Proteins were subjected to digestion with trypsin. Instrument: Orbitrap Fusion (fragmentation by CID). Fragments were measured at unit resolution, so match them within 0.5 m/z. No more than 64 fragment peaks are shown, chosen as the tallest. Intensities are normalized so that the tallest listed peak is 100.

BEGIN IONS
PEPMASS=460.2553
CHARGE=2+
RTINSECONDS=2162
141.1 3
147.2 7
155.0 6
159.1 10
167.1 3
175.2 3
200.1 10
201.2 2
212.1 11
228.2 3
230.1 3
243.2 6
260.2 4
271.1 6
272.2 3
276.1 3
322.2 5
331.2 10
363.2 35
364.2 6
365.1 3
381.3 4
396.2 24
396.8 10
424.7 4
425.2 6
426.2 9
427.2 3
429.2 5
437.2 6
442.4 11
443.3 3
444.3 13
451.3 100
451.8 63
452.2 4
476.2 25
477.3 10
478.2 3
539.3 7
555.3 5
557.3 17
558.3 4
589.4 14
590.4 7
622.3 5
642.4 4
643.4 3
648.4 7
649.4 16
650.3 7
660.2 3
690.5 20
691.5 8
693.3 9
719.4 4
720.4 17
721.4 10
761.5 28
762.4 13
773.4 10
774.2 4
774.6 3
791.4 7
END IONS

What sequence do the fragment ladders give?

The 2+ precursor ion, m/z 460.2553, has neutral mass 918.496 Da.

Beginning at water plus a proton (19.018), read the y ions from the C-terminus:
y1 147.2: +128.2 = K/Q
y2 276.1: +128.9 = E
y3 363.2: +87.1 = S
y4 476.2: +113.0 = L/I
y5 589.4: +113.2 = L/I
y6 690.5: +101.1 = T
y7 761.5: +71.0 = A
Remaining mass between the last y ion and MH+: 158.0 = a gap that could be A + S, or G + T

b ions read from the N-terminal end; the starting point is a proton (1.007):
b2 159.1: +158.1 = a gap that could be A + S, or G + T
b3 230.1: +71.0 = A
b4 331.2: +101.1 = T
b5 444.3: +113.1 = L/I
b6 557.3: +113.0 = L/I
b8 773.4: +216.1 = a gap that could be D + T, or E + S
From the last b ion up to MH+ less water: 128.1 = K/Q

That gives [158.1]ATLLSE(K/Q); these steps do not settle the rest. Leu and Ile weigh the same, so both are written L.

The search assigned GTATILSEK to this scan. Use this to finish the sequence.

158.1 Da is GT, whose residues add up to 158.069.
The whole peptide comes to 918.502 Da, against 918.496 measured.

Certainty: very high, 99%
Fragment matches:
b2-H2O 141.1
y1 147.2
b2 159.1
b3-H2O 212.1
b3 230.1
y2 276.1
b4 331.2
y3 363.2
y3 isotope 364.2
y7^2+ 381.3
b5-H2O 426.2
b5-H2O isotope 427.2
b5 444.3
precursor-H2O^2+ 451.3
y4 476.2
y4 isotope 477.3
b6-H2O 539.3
b6 557.3
b6 isotope 558.3
y5 589.4
y5 isotope 590.4
y6 690.5
y6 isotope 691.5
y7 761.5
y7 isotope 762.4
b8 773.4
b8 isotope 774.2